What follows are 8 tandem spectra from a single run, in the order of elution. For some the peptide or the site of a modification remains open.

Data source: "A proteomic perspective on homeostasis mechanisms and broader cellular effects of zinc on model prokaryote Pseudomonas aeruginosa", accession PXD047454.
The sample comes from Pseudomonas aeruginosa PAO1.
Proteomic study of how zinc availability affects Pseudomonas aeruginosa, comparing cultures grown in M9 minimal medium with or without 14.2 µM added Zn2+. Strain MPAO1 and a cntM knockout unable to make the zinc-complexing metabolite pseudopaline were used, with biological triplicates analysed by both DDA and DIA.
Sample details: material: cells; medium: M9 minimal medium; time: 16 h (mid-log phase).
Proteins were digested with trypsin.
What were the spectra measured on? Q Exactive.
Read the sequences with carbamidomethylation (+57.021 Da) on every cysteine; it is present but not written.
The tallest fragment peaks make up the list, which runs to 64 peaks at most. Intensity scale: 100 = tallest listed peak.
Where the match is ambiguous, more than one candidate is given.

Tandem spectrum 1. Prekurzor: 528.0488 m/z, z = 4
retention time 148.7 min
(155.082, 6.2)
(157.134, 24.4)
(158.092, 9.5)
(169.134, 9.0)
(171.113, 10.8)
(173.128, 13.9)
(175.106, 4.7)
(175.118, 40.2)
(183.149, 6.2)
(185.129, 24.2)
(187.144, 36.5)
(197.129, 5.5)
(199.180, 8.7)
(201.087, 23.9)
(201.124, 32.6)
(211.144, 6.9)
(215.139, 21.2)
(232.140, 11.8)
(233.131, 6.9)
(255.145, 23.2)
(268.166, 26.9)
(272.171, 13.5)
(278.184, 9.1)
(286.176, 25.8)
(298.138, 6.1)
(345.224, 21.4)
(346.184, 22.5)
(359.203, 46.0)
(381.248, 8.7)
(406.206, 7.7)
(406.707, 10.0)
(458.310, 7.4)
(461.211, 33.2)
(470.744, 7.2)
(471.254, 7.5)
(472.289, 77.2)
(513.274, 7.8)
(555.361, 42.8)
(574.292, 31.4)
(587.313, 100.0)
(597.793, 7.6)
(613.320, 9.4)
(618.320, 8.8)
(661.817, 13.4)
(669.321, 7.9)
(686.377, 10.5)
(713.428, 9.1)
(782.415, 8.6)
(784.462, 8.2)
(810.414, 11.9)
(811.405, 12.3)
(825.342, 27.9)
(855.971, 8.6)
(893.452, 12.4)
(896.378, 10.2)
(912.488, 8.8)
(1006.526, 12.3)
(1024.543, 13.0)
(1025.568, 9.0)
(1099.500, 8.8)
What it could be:
  IATLLGQRPEELTVDLSPR as its M+1 isotope - very strong
Elemental formula: C92H158N26O30
Interpreted peaks:
(155.082, 6.2) unassigned
(157.134, 24.4) a2
(158.092, 9.5) y1-17
(169.134, 9.0) unassigned
(171.113, 10.8) LG internal
(173.128, 13.9) TV-28 internal
(175.106, 4.7) unassigned
(175.118, 40.2) y1
(183.149, 6.2) unassigned
(185.129, 24.2) b2
(187.144, 36.5) TL-28 internal
(197.129, 5.5) TL-18 internal
(199.180, 8.7) unassigned
(201.087, 23.9) unassigned
(201.124, 32.6) TV internal
(211.144, 6.9) unassigned
(215.139, 21.2) TL internal
(232.140, 11.8) unassigned
(233.131, 6.9) unassigned
(255.145, 23.2) y2-17
(268.166, 26.9) b3-18
(272.171, 13.5) y2
(278.184, 9.1) unassigned
(286.176, 25.8) b3
(298.138, 6.1) unassigned
(345.224, 21.4) unassigned
(346.184, 22.5) unassigned
(359.203, 46.0) y3
(381.248, 8.7) b4-18
(406.206, 7.7) unassigned
(406.707, 10.0) unassigned
(458.310, 7.4) unassigned
(461.211, 33.2) unassigned
(470.744, 7.2) unassigned
(471.254, 7.5) y12^3
(472.289, 77.2) y4
(513.274, 7.8) unassigned
(555.361, 42.8) unassigned
(574.292, 31.4) unassigned
(587.313, 100.0) y5
(597.793, 7.6) unassigned
(613.320, 9.4) unassigned
(618.320, 8.8) unassigned
(661.817, 13.4) unassigned
(669.321, 7.9) unassigned
(686.377, 10.5) y6
(713.428, 9.1) unassigned
(782.415, 8.6) unassigned
(784.462, 8.2) unassigned
(810.414, 11.9) unassigned
(811.405, 12.3) unassigned
(825.342, 27.9) unassigned
(855.971, 8.6) unassigned
(893.452, 12.4) unassigned
(896.378, 10.2) unassigned
(912.488, 8.8) unassigned
(1006.526, 12.3) unassigned
(1024.543, 13.0) unassigned
(1025.568, 9.0) unassigned
(1099.500, 8.8) unassigned

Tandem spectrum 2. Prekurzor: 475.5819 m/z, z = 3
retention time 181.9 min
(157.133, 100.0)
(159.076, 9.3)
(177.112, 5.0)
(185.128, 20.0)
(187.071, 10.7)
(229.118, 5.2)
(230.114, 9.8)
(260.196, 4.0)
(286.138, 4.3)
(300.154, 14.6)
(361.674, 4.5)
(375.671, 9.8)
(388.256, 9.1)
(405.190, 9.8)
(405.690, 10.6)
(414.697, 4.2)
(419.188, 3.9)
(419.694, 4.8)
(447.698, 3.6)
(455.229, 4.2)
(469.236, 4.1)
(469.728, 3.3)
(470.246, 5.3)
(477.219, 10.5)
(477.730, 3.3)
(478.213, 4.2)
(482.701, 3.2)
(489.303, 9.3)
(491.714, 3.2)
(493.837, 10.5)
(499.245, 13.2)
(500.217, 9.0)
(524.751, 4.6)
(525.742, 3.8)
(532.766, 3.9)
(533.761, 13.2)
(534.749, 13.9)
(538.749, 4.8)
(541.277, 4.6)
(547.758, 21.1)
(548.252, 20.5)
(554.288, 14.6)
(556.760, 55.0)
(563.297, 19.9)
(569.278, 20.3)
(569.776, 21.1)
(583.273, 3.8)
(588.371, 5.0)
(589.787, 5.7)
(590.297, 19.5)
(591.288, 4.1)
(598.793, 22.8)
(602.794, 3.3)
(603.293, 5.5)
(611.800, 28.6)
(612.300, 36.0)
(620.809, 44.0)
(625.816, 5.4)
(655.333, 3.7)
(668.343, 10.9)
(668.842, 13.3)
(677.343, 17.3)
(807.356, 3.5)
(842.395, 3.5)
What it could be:
  ALDAVIESVTGALK with a calcium ion in place of two protons (+37.947 Da) (unlocalised) - strong
Interpreted peaks:
(157.133, 100.0) a2
(159.076, 9.3) TG internal
(177.112, 5.0) unassigned
(185.128, 20.0) b2
(187.071, 10.7) DA internal
(229.118, 5.2) LD internal
(230.114, 9.8) TGA internal
(260.196, 4.0) y2
(286.138, 4.3) DAV internal
(300.154, 14.6) b3
(361.674, 4.5) unassigned
(375.671, 9.8) unassigned
(388.256, 9.1) y4
(405.190, 9.8) unassigned
(405.690, 10.6) unassigned
(414.697, 4.2) unassigned
(419.188, 3.9) unassigned
(419.694, 4.8) unassigned
(447.698, 3.6) unassigned
(455.229, 4.2) unassigned
(469.236, 4.1) y9-18^2
(469.728, 3.3) y9-17^2
(470.246, 5.3) unassigned
(477.219, 10.5) unassigned
(477.730, 3.3) unassigned
(478.213, 4.2) unassigned
(482.701, 3.2) unassigned
(489.303, 9.3) y5
(491.714, 3.2) unassigned
(493.837, 10.5) unassigned
(499.245, 13.2) unassigned
(500.217, 9.0) unassigned
(524.751, 4.6) unassigned
(525.742, 3.8) unassigned
(532.766, 3.9) unassigned
(533.761, 13.2) unassigned
(534.749, 13.9) unassigned
(538.749, 4.8) unassigned
(541.277, 4.6) unassigned
(547.758, 21.1) unassigned
(548.252, 20.5) unassigned
(554.288, 14.6) y11-18^2
(556.760, 55.0) unassigned
(563.297, 19.9) y11^2
(569.278, 20.3) unassigned
(569.776, 21.1) unassigned
(583.273, 3.8) unassigned
(588.371, 5.0) y6
(589.787, 5.7) unassigned
(590.297, 19.5) unassigned
(591.288, 4.1) unassigned
(598.793, 22.8) unassigned
(602.794, 3.3) unassigned
(603.293, 5.5) unassigned
(611.800, 28.6) y12-18^2
(612.300, 36.0) y12-17^2
(620.809, 44.0) y12^2
(625.816, 5.4) unassigned
(655.333, 3.7) unassigned
(668.343, 10.9) y13-18^2
(668.842, 13.3) y13-17^2
(677.343, 17.3) y13^2
(807.356, 3.5) unassigned
(842.395, 3.5) y8

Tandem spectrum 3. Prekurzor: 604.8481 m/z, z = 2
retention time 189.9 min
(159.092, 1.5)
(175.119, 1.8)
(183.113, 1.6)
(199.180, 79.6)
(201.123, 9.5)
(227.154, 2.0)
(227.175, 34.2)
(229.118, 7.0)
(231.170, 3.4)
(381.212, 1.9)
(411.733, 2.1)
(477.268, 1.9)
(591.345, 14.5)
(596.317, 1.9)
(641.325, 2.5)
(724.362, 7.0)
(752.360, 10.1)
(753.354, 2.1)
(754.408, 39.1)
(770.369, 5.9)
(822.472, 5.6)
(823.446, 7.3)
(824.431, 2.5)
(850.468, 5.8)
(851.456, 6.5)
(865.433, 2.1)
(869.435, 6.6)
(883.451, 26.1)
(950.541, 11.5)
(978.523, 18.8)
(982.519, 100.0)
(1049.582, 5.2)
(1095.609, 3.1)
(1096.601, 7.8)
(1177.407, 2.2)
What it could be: unidentified

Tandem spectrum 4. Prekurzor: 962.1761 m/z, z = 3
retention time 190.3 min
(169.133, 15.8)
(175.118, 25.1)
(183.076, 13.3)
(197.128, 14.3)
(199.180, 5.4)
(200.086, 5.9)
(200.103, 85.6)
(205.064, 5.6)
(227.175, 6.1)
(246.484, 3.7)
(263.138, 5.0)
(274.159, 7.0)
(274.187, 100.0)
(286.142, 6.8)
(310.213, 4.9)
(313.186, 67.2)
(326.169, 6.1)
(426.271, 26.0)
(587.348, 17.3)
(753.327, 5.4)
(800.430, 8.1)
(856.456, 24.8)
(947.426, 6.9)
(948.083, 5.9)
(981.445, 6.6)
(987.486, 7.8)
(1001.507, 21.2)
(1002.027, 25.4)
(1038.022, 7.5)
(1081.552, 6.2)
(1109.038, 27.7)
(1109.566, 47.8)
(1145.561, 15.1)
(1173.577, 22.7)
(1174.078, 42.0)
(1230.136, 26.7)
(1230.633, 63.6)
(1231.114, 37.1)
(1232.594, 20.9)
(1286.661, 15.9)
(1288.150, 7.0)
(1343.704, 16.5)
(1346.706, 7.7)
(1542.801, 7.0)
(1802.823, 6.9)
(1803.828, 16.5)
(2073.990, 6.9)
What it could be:
  AQLIIEGSAPVELPVLSGTMGPDVVDVR, carrying a sodium ion in place of a proton (+21.982 Da) at an undetermined site - strong
Interpreted peaks:
(169.133, 15.8) PV-28 internal
(175.118, 25.1) y1
(183.076, 13.3) b2-17
(197.128, 14.3) PV internal
(199.180, 5.4) LI-28 internal
(200.086, 5.9) unassigned
(200.103, 85.6) b2
(205.064, 5.6) unassigned
(227.175, 6.1) LI internal
(246.484, 3.7) unassigned
(263.138, 5.0) unassigned
(274.159, 7.0) unassigned
(274.187, 100.0) y2
(286.142, 6.8) unassigned
(310.213, 4.9) LPV internal
(313.186, 67.2) b3
(326.169, 6.1) unassigned
(426.271, 26.0) b4
(587.348, 17.3) y5
(753.327, 5.4) unassigned
(800.430, 8.1) unassigned
(856.456, 24.8) y8
(947.426, 6.9) unassigned
(948.083, 5.9) unassigned
(981.445, 6.6) unassigned
(987.486, 7.8) y9
(1001.507, 21.2) y19^2
(1002.027, 25.4) unassigned
(1038.022, 7.5) unassigned
(1081.552, 6.2) unassigned
(1109.038, 27.7) unassigned
(1109.566, 47.8) unassigned
(1145.561, 15.1) y11
(1173.577, 22.7) y23^2
(1174.078, 42.0) y23^2 isotope
(1230.136, 26.7) y24^2
(1230.633, 63.6) b12
(1231.114, 37.1) unassigned
(1232.594, 20.9) y12
(1286.661, 15.9) y25^2
(1288.150, 7.0) unassigned
(1343.704, 16.5) b13
(1346.706, 7.7) unassigned
(1542.801, 7.0) unassigned
(1802.823, 6.9) unassigned
(1803.828, 16.5) unassigned
(2073.990, 6.9) unassigned

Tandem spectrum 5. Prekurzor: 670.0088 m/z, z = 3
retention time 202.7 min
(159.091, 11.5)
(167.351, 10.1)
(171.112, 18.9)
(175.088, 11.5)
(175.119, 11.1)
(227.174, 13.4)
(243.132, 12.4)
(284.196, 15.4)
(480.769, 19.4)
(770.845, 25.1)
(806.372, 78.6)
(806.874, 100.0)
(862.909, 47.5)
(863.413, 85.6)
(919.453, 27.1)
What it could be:
  AVLLAAMEEAIQAAEQTAR plus a sodium ion in place of a proton (+21.982 Da), site not determined - weak
Interpreted peaks:
(159.091, 11.5) unassigned
(167.351, 10.1) unassigned
(171.112, 18.9) b2
(175.088, 11.5) unassigned
(175.119, 11.1) y1
(227.174, 13.4) LL internal
(243.132, 12.4) unassigned
(284.196, 15.4) b3
(480.769, 19.4) unassigned
(770.845, 25.1) y14^2
(806.372, 78.6) y15^2
(806.874, 100.0) y15^2 isotope
(862.909, 47.5) y16^2
(863.413, 85.6) y16^2 isotope
(919.453, 27.1) y17^2

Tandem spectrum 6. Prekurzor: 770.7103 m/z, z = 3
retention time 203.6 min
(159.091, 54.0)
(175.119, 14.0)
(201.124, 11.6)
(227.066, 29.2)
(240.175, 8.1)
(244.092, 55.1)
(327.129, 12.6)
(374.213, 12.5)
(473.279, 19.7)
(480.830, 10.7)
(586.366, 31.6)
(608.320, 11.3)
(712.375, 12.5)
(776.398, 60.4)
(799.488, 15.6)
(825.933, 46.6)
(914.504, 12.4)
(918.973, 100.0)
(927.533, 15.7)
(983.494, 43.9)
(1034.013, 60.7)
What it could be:
  DQTEWVELVTCGANVLVGAAR with a sodium ion in place of a proton (+21.982 Da) (unlocalised) - strong
Interpreted peaks:
(159.091, 54.0) W immonium
(175.119, 14.0) y1
(201.124, 11.6) VT internal
(227.066, 29.2) b2-17
(240.175, 8.1) unassigned
(244.092, 55.1) b2
(327.129, 12.6) b3-18
(374.213, 12.5) y4
(473.279, 19.7) y5
(480.830, 10.7) unassigned
(586.366, 31.6) y6
(608.320, 11.3) unassigned
(712.375, 12.5) unassigned
(776.398, 60.4) y15^2
(799.488, 15.6) unassigned
(825.933, 46.6) y16^2
(914.504, 12.4) unassigned
(918.973, 100.0) y17^2
(927.533, 15.7) y10
(983.494, 43.9) y18^2
(1034.013, 60.7) y19^2

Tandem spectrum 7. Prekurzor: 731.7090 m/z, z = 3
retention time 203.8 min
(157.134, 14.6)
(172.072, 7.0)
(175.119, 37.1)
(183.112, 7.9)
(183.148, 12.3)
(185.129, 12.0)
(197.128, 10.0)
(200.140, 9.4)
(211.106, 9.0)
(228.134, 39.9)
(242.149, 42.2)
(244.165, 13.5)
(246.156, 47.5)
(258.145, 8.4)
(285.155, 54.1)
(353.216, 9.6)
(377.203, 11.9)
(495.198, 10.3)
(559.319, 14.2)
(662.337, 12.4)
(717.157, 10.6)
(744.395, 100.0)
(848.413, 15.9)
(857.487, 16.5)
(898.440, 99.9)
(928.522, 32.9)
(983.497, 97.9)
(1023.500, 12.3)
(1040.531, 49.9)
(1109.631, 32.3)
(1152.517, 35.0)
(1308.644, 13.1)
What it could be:
  INGITEEIMEIALGQALEAR + a sodium ion in place of a proton (+21.982 Da) (site open) - strong
Interpreted peaks:
(157.134, 14.6) IA-28 internal
(172.072, 7.0) NG internal
(175.119, 37.1) y1
(183.112, 7.9) unassigned
(183.148, 12.3) unassigned
(185.129, 12.0) IA internal
(197.128, 10.0) unassigned
(200.140, 9.4) a2
(211.106, 9.0) b2-17
(228.134, 39.9) b2
(242.149, 42.2) ALG internal
(244.165, 13.5) unassigned
(246.156, 47.5) y2
(258.145, 8.4) unassigned
(285.155, 54.1) b3
(353.216, 9.6) unassigned
(377.203, 11.9) unassigned
(495.198, 10.3) unassigned
(559.319, 14.2) y5
(662.337, 12.4) y12^2
(717.157, 10.6) unassigned
(744.395, 100.0) y7
(848.413, 15.9) unassigned
(857.487, 16.5) y8
(898.440, 99.9) y16^2
(928.522, 32.9) y9
(983.497, 97.9) y18^2
(1023.500, 12.3) unassigned
(1040.531, 49.9) unassigned
(1109.631, 32.3) unassigned
(1152.517, 35.0) b10
(1308.644, 13.1) unassigned

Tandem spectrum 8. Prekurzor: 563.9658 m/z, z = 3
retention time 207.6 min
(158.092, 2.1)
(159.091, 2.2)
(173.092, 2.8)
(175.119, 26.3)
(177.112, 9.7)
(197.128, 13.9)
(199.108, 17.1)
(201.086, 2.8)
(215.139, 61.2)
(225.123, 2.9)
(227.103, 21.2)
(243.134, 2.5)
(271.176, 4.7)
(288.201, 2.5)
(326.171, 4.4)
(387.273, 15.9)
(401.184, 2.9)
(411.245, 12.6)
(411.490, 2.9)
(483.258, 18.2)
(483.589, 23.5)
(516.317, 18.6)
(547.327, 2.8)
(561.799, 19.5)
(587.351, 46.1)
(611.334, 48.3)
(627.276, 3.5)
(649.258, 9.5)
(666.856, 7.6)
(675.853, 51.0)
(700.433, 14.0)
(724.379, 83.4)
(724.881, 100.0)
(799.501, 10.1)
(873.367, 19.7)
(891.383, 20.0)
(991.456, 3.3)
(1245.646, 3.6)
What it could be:
  ELPEVWDVLAEVIR with a sodium ion in place of a proton (+21.982 Da); the site is not settled - strong
Interpreted peaks:
(158.092, 2.1) y1-17
(159.091, 2.2) W immonium
(173.092, 2.8) AE-28 internal
(175.119, 26.3) y1
(177.112, 9.7) unassigned
(197.128, 13.9) unassigned
(199.108, 17.1) PE-28 internal
(201.086, 2.8) AE internal
(215.139, 61.2) a2
(225.123, 2.9) b2-18
(227.103, 21.2) PE internal
(243.134, 2.5) b2
(271.176, 4.7) y2-17
(288.201, 2.5) y2
(326.171, 4.4) PEV internal
(387.273, 15.9) y3
(401.184, 2.9) unassigned
(411.245, 12.6) unassigned
(411.490, 2.9) unassigned
(483.258, 18.2) y12^3
(483.589, 23.5) y12^3 isotope
(516.317, 18.6) y4
(547.327, 2.8) unassigned
(561.799, 19.5) y9^2
(587.351, 46.1) y5
(611.334, 48.3) y10^2
(627.276, 3.5) unassigned
(649.258, 9.5) PEVWD(na) internal
(666.856, 7.6) unassigned
(675.853, 51.0) y11^2
(700.433, 14.0) y6
(724.379, 83.4) y12^2
(724.881, 100.0) y12^2 isotope
(799.501, 10.1) y7
(873.367, 19.7) b7-18
(891.383, 20.0) b7
(991.456, 3.3) unassigned
(1245.646, 3.6) unassigned